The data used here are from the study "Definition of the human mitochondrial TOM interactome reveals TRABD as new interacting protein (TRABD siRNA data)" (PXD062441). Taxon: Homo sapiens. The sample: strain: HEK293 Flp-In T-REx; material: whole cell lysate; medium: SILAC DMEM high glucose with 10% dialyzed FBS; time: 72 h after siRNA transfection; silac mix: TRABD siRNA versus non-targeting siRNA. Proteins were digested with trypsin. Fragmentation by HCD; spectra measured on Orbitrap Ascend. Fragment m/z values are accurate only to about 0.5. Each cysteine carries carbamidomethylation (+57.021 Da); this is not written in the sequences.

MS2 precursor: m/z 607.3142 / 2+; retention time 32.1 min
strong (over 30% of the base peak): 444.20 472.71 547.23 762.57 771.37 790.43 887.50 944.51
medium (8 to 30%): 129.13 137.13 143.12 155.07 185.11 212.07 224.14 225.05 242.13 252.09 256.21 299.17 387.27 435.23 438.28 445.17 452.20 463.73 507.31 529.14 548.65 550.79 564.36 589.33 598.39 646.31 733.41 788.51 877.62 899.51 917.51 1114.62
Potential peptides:
- VGIGPGSVCTTR[Label:13C(6)15N(4)] (secure, 99%)
Mods: a heavy SILAC label on R12; Molecular formula: C43[13C]6H86N12[15N]4O17S; Theoretical neutral mass: 1212.6160 Da; Error: -1.8 ppm; Share of listed intensity explained: 61%; Protein: GMP reductase 2 (GMPR2, Q9P2T1); Species: Homo sapiens; Stretches of unproven order: G2-I3
Fragment assignments: a2 129.13 | y1 185.11 | a3 242.13 | a4 299.17 | y3 387.27 | y8-H2O(2+) 435.23 | y8(2+) 444.20 | y9-H2O(2+) 463.73 | y9(2+) 472.71 | y4 547.23 | precursor-H2O(2+) 598.39 | y5 646.31 | y6 733.41 | y7 790.43 | y8 887.50 | y9 944.51 | y11 1114.62